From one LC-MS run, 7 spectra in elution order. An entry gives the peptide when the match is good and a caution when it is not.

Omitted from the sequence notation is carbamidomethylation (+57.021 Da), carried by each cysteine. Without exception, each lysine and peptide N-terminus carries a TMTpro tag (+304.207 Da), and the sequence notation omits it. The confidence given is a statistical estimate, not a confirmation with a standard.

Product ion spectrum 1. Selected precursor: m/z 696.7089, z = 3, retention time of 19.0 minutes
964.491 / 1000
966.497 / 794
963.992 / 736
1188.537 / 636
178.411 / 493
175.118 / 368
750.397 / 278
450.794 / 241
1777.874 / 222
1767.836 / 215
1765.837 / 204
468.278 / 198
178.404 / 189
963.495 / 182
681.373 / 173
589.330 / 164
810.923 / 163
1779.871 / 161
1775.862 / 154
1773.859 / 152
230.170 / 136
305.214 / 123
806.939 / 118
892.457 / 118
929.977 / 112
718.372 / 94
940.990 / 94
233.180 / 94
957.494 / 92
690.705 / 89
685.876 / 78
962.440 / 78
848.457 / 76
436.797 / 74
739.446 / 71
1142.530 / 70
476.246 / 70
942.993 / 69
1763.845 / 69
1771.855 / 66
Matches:
  YKPES(fo)EELTAER (prob. 0.90)
Molecular formula: C79[13C]14H148N18[15N]4O31
Bond coverage: 7 of 11
Source protein: Protein disulfide-isomerase (P4HB, P07237)
Location: 327-338
Measured neutral mass: 2087.105 Da
Fragment matches:
964.491 / 1000 <none>
966.497 / 794 <none>
963.992 / 736 <none>
1188.537 / 636 <y10>
178.411 / 493 <none>
175.118 / 368 <y1>
750.397 / 278 <b7++>
450.794 / 241 <b2++>
1777.874 / 222 <none>
1767.836 / 215 <none>
1765.837 / 204 <none>
468.278 / 198 <b1>
178.404 / 189 <none>
963.495 / 182 <none>
681.373 / 173 <none>
589.330 / 164 <y5>
810.923 / 163 <y11++>
1779.871 / 161 <none>
1775.862 / 154 <none>
1773.859 / 152 <none>
230.170 / 136 <none>
305.214 / 123 <cleaved tag>
806.939 / 118 <b8++>
892.457 / 118 <none>
929.977 / 112 <none>
718.372 / 94 <y6>
940.990 / 94 <none>
233.180 / 94 <none>
957.494 / 92 <b11++>
690.705 / 89 <prec-H2O+++>
685.876 / 78 <b6++>
962.440 / 78 <y8>
848.457 / 76 <b9-H2O++>
436.797 / 74 <none>
739.446 / 71 <none>
1142.530 / 70 <none>
476.246 / 70 <y4>
942.993 / 69 <none>
1763.845 / 69 <none>
1771.855 / 66 <none>

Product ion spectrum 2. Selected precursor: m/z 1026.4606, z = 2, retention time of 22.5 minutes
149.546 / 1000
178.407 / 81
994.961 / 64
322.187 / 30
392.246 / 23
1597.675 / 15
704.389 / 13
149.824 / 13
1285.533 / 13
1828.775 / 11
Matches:
  SPTNPGFM(ox)TCSDDFR (prob. 0.45)
  SPTNP(ox)GFMTCSDDFR (prob. 0.10)
Measured neutral mass: 2050.907 Da
Fragment matches under the best match:
149.546 / 1000 <none>
178.407 / 81 <none>
994.961 / 64 <none>
322.187 / 30 <y2>
392.246 / 23 <b1>
1597.675 / 15 <b12-H2O>
704.389 / 13 <b4>
149.824 / 13 <none>
1285.533 / 13 <none>
1828.775 / 11 <none>

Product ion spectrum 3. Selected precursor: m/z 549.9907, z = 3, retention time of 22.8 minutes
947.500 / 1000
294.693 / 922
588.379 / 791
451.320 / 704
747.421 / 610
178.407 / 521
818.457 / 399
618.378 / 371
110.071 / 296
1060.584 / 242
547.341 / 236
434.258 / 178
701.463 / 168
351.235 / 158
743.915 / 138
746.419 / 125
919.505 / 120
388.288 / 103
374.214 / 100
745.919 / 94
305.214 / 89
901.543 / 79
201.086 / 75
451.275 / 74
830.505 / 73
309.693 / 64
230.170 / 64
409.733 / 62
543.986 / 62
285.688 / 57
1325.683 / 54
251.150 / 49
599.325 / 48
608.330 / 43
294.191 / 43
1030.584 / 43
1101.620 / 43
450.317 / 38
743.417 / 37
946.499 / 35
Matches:
  ELAEAEIHK (prob. 0.99)
Molecular formula: C61[13C]14H124N14[15N]4O22
Bond coverage: 8 of 8
Source protein: Alpha-1-antiproteinase (SERPINA1, P34955)
Location: 108-116
Measured neutral mass: 1646.950 Da
Fragment matches:
947.500 / 1000 <b6>
294.693 / 922 <y2++>
588.379 / 791 <y2>
451.320 / 704 <y1>
747.421 / 610 <b4>
178.407 / 521 <none>
818.457 / 399 <b5>
618.378 / 371 <b3>
110.071 / 296 <Imm-H>
1060.584 / 242 <b7>
547.341 / 236 <b2>
434.258 / 178 <b1>
701.463 / 168 <y3>
351.235 / 158 <y3++>
743.915 / 138 <none>
746.419 / 125 <none>
919.505 / 120 <a6>
388.288 / 103 <none>
374.214 / 100 <none>
745.919 / 94 <none>
305.214 / 89 <cleaved tag>
901.543 / 79 <y5>
201.086 / 75 <internal AE>
451.275 / 74 <y5++>
830.505 / 73 <y4>
309.693 / 64 <none>
230.170 / 64 <none>
409.733 / 62 <none>
543.986 / 62 <prec-H2O+++>
285.688 / 57 <none>
1325.683 / 54 <none>
251.150 / 49 <internal IH>
599.325 / 48 <b8++>
608.330 / 43 <none>
294.191 / 43 <none>
1030.584 / 43 <y6>
1101.620 / 43 <y7>
450.317 / 38 <none>
743.417 / 37 <none>
946.499 / 35 <none>

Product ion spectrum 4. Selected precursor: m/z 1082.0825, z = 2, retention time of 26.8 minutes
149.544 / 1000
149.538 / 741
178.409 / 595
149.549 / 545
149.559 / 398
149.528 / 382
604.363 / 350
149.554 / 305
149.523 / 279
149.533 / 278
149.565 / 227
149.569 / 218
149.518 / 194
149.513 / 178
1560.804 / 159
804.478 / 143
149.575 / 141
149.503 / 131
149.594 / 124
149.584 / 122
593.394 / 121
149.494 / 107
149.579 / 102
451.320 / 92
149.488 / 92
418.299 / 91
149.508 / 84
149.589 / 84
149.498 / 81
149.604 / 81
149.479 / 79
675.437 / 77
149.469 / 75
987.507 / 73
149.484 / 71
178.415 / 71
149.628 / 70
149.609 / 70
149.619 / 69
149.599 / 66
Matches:
  LADPNGDSPANVDAAK (prob. 0.70)
Measured neutral mass: 2162.150 Da
Fragment matches:
149.544 / 1000 <none>
149.538 / 741 <none>
178.409 / 595 <none>
149.549 / 545 <none>
149.559 / 398 <none>
149.528 / 382 <none>
604.363 / 350 <b3>
149.554 / 305 <none>
149.523 / 279 <none>
149.533 / 278 <none>
149.565 / 227 <none>
149.569 / 218 <none>
149.518 / 194 <none>
149.513 / 178 <none>
1560.804 / 159 <none>
804.478 / 143 <none>
149.575 / 141 <none>
149.503 / 131 <none>
149.594 / 124 <none>
149.584 / 122 <none>
593.394 / 121 <y3>
149.494 / 107 <none>
149.579 / 102 <none>
451.320 / 92 <y1>
149.488 / 92 <none>
418.299 / 91 <b1>
149.508 / 84 <none>
149.589 / 84 <none>
149.498 / 81 <none>
149.604 / 81 <none>
149.479 / 79 <none>
675.437 / 77 <none>
149.469 / 75 <none>
987.507 / 73 <b7>
149.484 / 71 <none>
178.415 / 71 <none>
149.628 / 70 <none>
149.609 / 70 <none>
149.619 / 69 <none>
149.599 / 66 <none>

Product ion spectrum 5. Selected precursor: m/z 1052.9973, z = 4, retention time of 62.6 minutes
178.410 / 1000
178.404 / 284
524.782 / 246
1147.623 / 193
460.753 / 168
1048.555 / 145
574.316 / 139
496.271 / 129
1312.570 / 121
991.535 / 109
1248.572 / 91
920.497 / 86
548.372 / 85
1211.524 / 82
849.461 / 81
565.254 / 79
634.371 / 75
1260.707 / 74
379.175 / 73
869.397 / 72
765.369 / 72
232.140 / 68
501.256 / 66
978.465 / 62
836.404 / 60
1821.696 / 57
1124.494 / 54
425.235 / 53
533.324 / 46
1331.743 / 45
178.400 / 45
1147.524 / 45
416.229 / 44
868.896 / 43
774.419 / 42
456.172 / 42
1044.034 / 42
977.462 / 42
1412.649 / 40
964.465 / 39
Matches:
  DITSQAAGVLAQSSTSEEPDENSSSVTSCQASLWM(ox)GR isolated at M+2 (prob. 0.85)
Molecular formula: C165[13C]7H277N47[15N]2O69S2
Bond coverage: 18 of 36
Source protein: RING finger protein 141 (RNF141, Q8WVD5)
Location: 109-145
Measured neutral mass: 4207.960 Da (M+2 peak)
Fragment matches:
178.410 / 1000 <none>
178.404 / 284 <none>
524.782 / 246 <none>
1147.623 / 193 <b9>
460.753 / 168 <none>
1048.555 / 145 <b8>
574.316 / 139 <none>
496.271 / 129 <none>
1312.570 / 121 <y11>
991.535 / 109 <b7>
1248.572 / 91 <y11-CH4SO>
920.497 / 86 <b6>
548.372 / 85 <none>
1211.524 / 82 <y10>
849.461 / 81 <b5>
565.254 / 79 <y4>
634.371 / 75 <b3>
1260.707 / 74 <b10>
379.175 / 73 <y3>
869.397 / 72 <none>
765.369 / 72 <y6>
232.140 / 68 <y2>
501.256 / 66 <y4-CH4SO>
978.465 / 62 <none>
836.404 / 60 <y7>
1821.696 / 57 <none>
1124.494 / 54 <y9>
425.235 / 53 <none>
533.324 / 46 <b2>
1331.743 / 45 <b11>
178.400 / 45 <none>
1147.524 / 45 <y10-CH4SO>
416.229 / 44 <none>
868.896 / 43 <none>
774.419 / 42 <none>
456.172 / 42 <internal PDEN>
1044.034 / 42 <none>
977.462 / 42 <none>
1412.649 / 40 <none>
964.465 / 39 <y8>

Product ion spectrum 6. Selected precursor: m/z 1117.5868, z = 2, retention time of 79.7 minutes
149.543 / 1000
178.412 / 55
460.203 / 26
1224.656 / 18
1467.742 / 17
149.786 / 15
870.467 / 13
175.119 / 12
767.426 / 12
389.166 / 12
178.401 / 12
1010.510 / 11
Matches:
  SFIDENPSGLPIGEALDR (prob. 0.60)
Measured neutral mass: 2233.159 Da
Fragment matches:
149.543 / 1000 <none>
178.412 / 55 <none>
460.203 / 26 <none>
1224.656 / 18 <y12>
1467.742 / 17 <y14>
149.786 / 15 <none>
870.467 / 13 <y8>
175.119 / 12 <y1>
767.426 / 12 <b4>
389.166 / 12 <none>
178.401 / 12 <none>
1010.510 / 11 <b6>

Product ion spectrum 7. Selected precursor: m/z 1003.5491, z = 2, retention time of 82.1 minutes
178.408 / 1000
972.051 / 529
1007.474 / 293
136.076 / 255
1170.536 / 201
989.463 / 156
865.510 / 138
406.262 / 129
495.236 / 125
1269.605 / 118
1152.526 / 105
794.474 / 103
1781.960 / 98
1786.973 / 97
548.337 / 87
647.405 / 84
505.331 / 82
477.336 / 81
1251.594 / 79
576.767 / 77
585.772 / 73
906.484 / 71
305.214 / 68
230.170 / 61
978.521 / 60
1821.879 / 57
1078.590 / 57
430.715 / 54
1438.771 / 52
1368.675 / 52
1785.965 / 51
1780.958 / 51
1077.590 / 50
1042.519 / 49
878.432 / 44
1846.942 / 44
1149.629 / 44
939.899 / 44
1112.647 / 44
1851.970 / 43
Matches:
  TVM(ox)ENFVAFVD(-h2o)K (prob. 0.90)
Molecular formula: C80[13C]14H146N16[15N]4O25S
Bond coverage: 7 of 11
Source protein: Albumin (ALB, P02769)
Location: 569-580
Measured neutral mass: 2005.084 Da
Fragment matches:
178.408 / 1000 <none>
972.051 / 529 <none>
1007.474 / 293 <none>
136.076 / 255 <none>
1170.536 / 201 <none>
989.463 / 156 <none>
865.510 / 138 <y5>
406.262 / 129 <b1>
495.236 / 125 <none>
1269.605 / 118 <none>
1152.526 / 105 <none>
794.474 / 103 <y4>
1781.960 / 98 <none>
1786.973 / 97 <none>
548.337 / 87 <y2>
647.405 / 84 <y3>
505.331 / 82 <b2>
477.336 / 81 <a2>
1251.594 / 79 <none>
576.767 / 77 <none>
585.772 / 73 <none>
906.484 / 71 <none>
305.214 / 68 <cleaved tag>
230.170 / 61 <none>
978.521 / 60 <b6-CH4SO>
1821.879 / 57 <none>
1078.590 / 57 <b7-CH4SO M+1>
430.715 / 54 <none>
1438.771 / 52 <none>
1368.675 / 52 <none>
1785.965 / 51 <none>
1780.958 / 51 <none>
1077.590 / 50 <b7-CH4SO>
1042.519 / 49 <b6>
878.432 / 44 <b5-NH3>
1846.942 / 44 <none>
1149.629 / 44 <none>
939.899 / 44 <none>
1112.647 / 44 <none>
1851.970 / 43 <none>

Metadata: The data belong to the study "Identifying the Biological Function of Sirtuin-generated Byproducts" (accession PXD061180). The analysed material came from Homo sapiens. Sample conditions: strain: HCT116; material: cell lysate; extract: soluble fraction after 48-58 °C heat gradient; multiplexed treatments: water control, O-acetyl-ADP-ribose, ADP-ribose, nicotinamide, NAD, AMP (1 mM each). Proteolysis: trypsin. Instrument = Orbitrap Fusion Lumos; fragmentation = HCD.